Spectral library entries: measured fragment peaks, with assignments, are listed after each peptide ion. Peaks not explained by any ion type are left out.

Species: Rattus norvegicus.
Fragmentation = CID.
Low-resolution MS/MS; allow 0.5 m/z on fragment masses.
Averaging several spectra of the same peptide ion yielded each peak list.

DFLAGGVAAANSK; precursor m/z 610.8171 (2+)
234.20 392 y2
263.00 348 b2
376.10 352 b3
447.10 495 b4
480.10 337 y11^2
490.40 331 y5
561.40 495 y6
660.50 244 y7 or b7
717.40 280 y8
774.40 999 y9
845.40 845 y10
987.50 520 b11
Probability correct: 0.99

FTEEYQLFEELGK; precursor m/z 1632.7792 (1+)
722.20 860 y6
835.30 772 y7
893.20 692 b7-H2O
894.20 485 b7-H2O iso1
911.10 757 b7
946.30 410 y8-NH3
1040.10 627 b8-H2O
1058.20 572 b8
1126.50 936 y9
1169.30 616 b9-H2O
1187.30 549 b9
1188.40 426 b9 iso1
1255.40 605 y10
1256.50 471 y10 iso1
1298.30 687 b10-H2O
1299.40 555 b10-H2O iso1
1316.20 999 b10
1317.30 579 b10 iso1
1384.30 495 y11
1411.40 561 b11-H2O
1412.30 498 b11-H2O iso1
1429.30 696 b11
1430.40 561 b11 iso1
1468.30 456 b12-H2O
1614.60 922 p-H2O
Probability correct: 0.99

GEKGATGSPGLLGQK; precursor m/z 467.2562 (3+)
279.90 24 y5^2
315.30 103 b3
332.20 444 y3
372.00 93 b4
421.80 88 b10^2
445.30 142 y4
446.40 34 y4 iso1
478.40 81 b11^2
535.00 510 b12^2
558.30 95 y5
563.40 32 b13^2
601.30 42 b7
615.30 999 y6
616.40 299 y6 iso1
627.30 22 b14^2
842.40 58 b10
955.40 144 b11
956.40 54 b11 iso1
Probability correct: 0.99

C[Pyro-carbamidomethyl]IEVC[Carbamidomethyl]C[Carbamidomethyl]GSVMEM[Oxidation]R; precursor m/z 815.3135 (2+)
413.10 548 y7^2
451.30 231 y3
564.30 143 y9-H2O^2 or y4-H2O
573.10 190 y9^2
582.30 999 y4
622.80 331 y10^2
681.30 181 y5
687.30 347 y11^2
768.30 161 y6
805.20 179 b6
985.40 315 y8
1048.10 166 b9
1145.30 602 y9
Probability correct: 0.85
Other candidates: C[Pyro-carbamidomethyl]IEVC[Carbamidomethyl]C[Carbamidomethyl]GSVM[Oxidation]EMR (0.15)